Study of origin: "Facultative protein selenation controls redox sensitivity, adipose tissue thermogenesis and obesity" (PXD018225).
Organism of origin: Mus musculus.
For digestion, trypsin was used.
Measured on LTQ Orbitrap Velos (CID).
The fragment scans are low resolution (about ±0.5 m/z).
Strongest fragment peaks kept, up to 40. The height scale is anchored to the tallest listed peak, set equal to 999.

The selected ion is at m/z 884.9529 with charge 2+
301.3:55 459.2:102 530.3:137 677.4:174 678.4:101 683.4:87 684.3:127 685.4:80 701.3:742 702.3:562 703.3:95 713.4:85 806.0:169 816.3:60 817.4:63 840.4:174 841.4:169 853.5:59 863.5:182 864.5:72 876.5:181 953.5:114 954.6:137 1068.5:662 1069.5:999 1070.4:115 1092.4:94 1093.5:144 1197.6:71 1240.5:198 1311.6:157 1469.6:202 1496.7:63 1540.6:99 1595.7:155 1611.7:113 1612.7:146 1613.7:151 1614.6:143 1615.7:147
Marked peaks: {"y5": 701.3, "y6": 816.3, "y8": 1092.4, "b1": 301.3, "b3": 459.2, "b4": 530.3, "b5": 677.4, "b6": 840.4, "b7": 953.5, "b8": 1068.5, "y5-H2O": 683.4, "y5-NH3": 684.3, "b5+i": 678.4}
Sequence: (tmt)-AGTAFYIDQC(nem)AVR
Confidence: almost certain, 99%
Competing matches: none
Modified residues: a TMT 6/10/11-plex tag on the N-terminus and N-ethylmaleimide on C10; Elemental formula: C76[13C]4H122N19[15N]O23S; Calculated mass: 1767.8817 Da; Error: +5.4 ppm; Organism: Mus musculus; Precursor neutral mass: 1767.891 Da; Stretches of unproven order: G2-T3, Q9-R13